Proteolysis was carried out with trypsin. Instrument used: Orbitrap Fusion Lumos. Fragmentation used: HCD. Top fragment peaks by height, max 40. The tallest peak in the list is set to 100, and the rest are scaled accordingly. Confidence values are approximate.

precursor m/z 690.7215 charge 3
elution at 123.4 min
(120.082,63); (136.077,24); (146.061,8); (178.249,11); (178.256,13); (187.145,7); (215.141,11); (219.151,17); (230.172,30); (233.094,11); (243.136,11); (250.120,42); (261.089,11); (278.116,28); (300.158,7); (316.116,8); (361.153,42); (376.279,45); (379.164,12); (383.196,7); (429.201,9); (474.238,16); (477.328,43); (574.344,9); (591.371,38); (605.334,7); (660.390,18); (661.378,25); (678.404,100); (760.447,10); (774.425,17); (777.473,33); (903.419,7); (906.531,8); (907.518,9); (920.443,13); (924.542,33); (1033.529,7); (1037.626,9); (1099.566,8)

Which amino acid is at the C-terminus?
Residue: lysine (K).

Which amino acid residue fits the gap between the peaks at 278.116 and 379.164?
A residue mass of 101.048, that of threonine (T), matches the observed gap of 101.048.

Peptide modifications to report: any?
Affirmative: a TMT 6/10/11-plex tag on K16.

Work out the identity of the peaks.
y(1) 376.279, y(2) 477.328, y(3) 591.371, y(4) 678.404, y(5) 777.473, y(6) 924.542, y(7) 1037.626, b(2) 278.116, b(3) 379.164, b(5) 605.334, b(8) 920.443, b(9) 1033.529, y(3)-17 574.344, y(4)-18 660.390, y(4)-17 661.378, y(5)-17 760.447, y(6)-18 906.531, y(6)-17 907.518, b(2)-17 261.089, b(3)-18 361.153, b(4)-18 474.238, b(8)-17 903.419, a(2) 250.120, int. TL-28 187.145, int. TL 215.141, int. LE 243.136, int. EGL 300.158, int. EEG 316.116, int. LEEG 429.201, imm. F 120.082, imm. Y 136.077, cleaved tag 230.172

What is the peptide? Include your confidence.
NYTLLEEGLIFVSNTK(+229.16), firm

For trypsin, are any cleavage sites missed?
No missed sites.

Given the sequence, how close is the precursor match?
The error is +8.6 ppm, given a calculated m/z of 690.7155.

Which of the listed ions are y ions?
y1, y2, y3, y4, y5, y6 and y7.

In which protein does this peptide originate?
Putative cell wall binding repeat 2-containing protein (Dhaf_4483, B8FWI6), residues 541 to 556.